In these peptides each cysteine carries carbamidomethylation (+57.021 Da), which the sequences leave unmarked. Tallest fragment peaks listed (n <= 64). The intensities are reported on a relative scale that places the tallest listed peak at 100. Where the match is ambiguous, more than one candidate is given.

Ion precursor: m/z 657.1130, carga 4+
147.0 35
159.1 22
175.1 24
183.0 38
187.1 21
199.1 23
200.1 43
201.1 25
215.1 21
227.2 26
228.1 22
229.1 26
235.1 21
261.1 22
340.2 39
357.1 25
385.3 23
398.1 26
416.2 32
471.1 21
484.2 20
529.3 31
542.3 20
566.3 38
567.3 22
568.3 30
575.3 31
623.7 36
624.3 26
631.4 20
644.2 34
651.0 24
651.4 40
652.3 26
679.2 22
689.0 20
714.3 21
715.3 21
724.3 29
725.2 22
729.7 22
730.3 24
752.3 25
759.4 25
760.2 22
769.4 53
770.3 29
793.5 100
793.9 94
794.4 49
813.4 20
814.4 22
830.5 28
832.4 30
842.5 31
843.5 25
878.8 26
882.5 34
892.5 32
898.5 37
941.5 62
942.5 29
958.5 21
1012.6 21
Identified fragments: 147.0: y1+, 261.1: y3+, 398.1: y4+, 568.3: y6+, 1012.6: y10+, 575.3: y11++, 623.7: y12++, 793.5: y15++, 529.3: y15+++, 892.5: y17++, 714.3: y20+++, 357.1: b3+, 842.5: b7+, 187.1: y2-NH3+, 200.1: a2+, 814.4: a7+, 471.1: b8++ or y9++, 941.5: y9+ or b8+
Proposed sequence: NLEEKIDVVPIEPHALFLGIHGGK
Estimated probability: 98%
Formula: C121H193N31O34; Calculated monoisotopic mass: 2624.4326 Da; Peptide ends: one end was not made by the enzyme; Order not shown by the fragments: N1-E3, K5-D7, P10-E12, A15-L18, G19-I20

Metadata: Source species: Homo sapiens. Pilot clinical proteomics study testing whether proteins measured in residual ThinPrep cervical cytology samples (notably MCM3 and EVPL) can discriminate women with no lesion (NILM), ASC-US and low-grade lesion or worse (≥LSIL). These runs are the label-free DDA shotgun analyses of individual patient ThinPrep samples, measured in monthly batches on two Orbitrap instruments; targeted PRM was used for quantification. Conditions of this sample: material: cervical cytology cells (ThinPrep liquid-based sample); method: Orbitrap Fusion Lumos, DDA. For digestion, trypsin was used. Fragment m/z values are accurate only to about 0.5.